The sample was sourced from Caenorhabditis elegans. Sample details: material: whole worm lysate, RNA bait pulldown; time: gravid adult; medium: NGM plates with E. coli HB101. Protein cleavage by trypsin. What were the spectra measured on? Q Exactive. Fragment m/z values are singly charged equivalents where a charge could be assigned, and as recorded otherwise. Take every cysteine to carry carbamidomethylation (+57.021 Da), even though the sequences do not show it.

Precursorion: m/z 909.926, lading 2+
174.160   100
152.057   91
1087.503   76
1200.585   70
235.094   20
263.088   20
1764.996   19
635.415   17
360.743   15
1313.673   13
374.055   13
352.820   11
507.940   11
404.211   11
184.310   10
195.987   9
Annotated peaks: y_4 = 404.21 | y_10 = 1087.50 | y_11 = 1200.59 | y_12 = 1313.67 | b_2 = 263.09 | a_2 = 235.09
Possible sequences:
  MMDQILGTNFTYEGAK | 0.90
Modified residues: none | Order not shown by the fragments: D3-Q4, G7-Y12, E13-K16